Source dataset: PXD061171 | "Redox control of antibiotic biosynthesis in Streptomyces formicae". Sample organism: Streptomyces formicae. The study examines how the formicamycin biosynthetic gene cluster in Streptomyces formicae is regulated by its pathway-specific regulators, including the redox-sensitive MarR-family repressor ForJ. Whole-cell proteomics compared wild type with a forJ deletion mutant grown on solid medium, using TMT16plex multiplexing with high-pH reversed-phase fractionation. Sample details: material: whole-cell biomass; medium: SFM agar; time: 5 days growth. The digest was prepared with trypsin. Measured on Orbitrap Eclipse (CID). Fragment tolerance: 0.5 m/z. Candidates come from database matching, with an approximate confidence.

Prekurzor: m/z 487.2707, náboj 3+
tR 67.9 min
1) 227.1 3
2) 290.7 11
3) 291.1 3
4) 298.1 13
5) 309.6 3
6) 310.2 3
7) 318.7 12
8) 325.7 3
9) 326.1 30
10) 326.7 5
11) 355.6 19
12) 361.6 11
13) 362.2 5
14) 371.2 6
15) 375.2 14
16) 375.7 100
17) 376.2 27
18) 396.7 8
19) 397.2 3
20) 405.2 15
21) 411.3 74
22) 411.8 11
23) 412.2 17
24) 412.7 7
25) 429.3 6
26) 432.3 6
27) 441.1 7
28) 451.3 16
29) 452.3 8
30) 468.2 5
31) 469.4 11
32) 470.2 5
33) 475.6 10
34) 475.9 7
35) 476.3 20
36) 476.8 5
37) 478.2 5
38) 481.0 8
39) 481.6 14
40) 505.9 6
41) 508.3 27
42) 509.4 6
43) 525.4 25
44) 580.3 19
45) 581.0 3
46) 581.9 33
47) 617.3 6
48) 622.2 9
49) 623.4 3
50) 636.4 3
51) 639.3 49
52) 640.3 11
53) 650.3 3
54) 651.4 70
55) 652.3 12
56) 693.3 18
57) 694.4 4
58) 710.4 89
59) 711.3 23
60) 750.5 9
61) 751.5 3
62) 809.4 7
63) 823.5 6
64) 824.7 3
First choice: [TMTpro]-FQAVANNLAAH
How sure: firm, 99%
Modifications: a TMTpro tag on the N-terminus
Chemical formula: C59[13C]7H103N17[15N]2O18
Theoretical neutral mass: 1458.7904 Da
Precursor error: -0.1 ppm
Matched intensity: 67%
From protein: Elongation factor Ts (tsf, A0A291QGI1)
Location: 91-101
Organism: Streptomyces formicae
Peptide ends: one end was not made by the enzyme
Order not fixed by the main ion series: F1-Q2, A10-H11
Peak identities: [(375.7, "b4²⁺"), (710.4, "y7"), (411.3, "y4"), (651.4, "b3"), (639.3, "y6"), (581.9, "b8²⁺"), (508.3, "y5-NH3"), (525.4, "b7²⁺ or y5"), (711.3, "y7 isotope"), (580.3, "b2"), (355.6, "y7²⁺"), (693.3, "y7-NH3"), (405.2, "y8²⁺"), (481.6, "precursor-H2O³⁺"), (298.1, "y3"), (652.3, "b3 isotope"), (640.3, "y6 isotope"), (622.2, "y6-NH3"), (750.5, "b4"), (809.4, "y8"), (617.3, "b9²⁺"), (509.4, "y5-NH3 isotope"), (468.2, "b6²⁺"), (694.4, "y7-NH3 isotope"), (227.1, "y2"), (751.5, "b4 isotope")]